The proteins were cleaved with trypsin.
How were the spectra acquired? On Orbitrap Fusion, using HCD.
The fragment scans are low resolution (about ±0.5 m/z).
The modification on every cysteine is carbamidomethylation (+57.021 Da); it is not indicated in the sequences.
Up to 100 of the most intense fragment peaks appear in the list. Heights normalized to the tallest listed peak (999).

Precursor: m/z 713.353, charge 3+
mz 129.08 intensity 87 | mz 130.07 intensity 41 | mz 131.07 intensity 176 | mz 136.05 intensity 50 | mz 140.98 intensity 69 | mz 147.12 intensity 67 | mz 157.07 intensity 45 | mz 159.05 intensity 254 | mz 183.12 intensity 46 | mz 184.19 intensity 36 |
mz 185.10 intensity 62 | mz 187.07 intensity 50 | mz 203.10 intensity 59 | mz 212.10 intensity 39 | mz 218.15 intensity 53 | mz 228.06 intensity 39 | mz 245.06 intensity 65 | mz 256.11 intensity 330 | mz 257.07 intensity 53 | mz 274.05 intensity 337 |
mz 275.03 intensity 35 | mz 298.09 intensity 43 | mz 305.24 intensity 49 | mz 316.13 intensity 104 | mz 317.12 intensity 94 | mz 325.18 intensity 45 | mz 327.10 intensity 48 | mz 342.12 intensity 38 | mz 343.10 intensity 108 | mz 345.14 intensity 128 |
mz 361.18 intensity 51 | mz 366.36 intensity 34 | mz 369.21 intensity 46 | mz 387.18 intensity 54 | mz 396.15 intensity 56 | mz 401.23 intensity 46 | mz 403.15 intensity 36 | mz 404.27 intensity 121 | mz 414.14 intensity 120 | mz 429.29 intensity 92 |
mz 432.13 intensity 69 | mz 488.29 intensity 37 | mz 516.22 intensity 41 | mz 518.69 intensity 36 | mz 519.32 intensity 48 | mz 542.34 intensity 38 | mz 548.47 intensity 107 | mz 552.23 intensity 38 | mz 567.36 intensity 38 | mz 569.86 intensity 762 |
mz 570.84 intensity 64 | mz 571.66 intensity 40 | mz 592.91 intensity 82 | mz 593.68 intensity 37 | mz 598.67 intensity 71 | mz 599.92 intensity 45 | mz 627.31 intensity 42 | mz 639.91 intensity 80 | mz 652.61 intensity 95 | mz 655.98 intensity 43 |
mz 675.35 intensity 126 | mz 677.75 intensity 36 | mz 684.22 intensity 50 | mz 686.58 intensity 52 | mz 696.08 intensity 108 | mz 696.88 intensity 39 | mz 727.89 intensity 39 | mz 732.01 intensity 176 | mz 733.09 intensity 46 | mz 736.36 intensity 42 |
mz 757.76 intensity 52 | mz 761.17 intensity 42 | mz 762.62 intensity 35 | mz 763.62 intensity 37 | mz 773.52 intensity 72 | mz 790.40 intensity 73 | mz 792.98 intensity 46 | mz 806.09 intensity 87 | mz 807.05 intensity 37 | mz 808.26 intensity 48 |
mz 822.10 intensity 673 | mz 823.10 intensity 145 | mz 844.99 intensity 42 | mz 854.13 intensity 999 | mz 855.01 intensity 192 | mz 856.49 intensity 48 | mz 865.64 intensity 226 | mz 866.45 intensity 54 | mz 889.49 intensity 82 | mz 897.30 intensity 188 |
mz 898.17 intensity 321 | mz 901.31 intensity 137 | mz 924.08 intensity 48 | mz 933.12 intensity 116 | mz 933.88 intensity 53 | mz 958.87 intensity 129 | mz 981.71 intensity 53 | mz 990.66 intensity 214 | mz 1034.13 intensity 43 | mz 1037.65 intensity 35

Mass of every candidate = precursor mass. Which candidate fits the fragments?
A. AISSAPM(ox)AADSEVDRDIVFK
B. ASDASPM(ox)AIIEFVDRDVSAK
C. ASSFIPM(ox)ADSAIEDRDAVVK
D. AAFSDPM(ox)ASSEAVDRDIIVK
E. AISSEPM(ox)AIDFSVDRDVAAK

Chosen: B (ASDASPM(ox)AIIEFVDRDVSAK). Count the b and y ions that match: 8 for A, 23 for B, 7 for C, 6 for D and 7 for E.

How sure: near certain
Labelled peaks: 854.13 [y15²⁺], 569.86 [y15³⁺], 274.05 [b3], 256.11 [b3-H2O], 159.05 [b2], 990.66 [y18²⁺], 897.30 [y16²⁺], 732.01 [y13²⁺], 131.07 [a2], 345.14 [b4], 675.35 [y6], 404.27 [y4], 414.14 [b5-H2O], 933.12 [y17²⁺], 129.08 [y1-H2O], 889.49 [y8], 639.91 [y11²⁺], 790.40 [y7], 432.13 [b5], 147.12 [y1], 218.15 [y2], 305.24 [y3], 519.32 [y5], 327.10 [b4-H2O], 1034.13 [y19²⁺]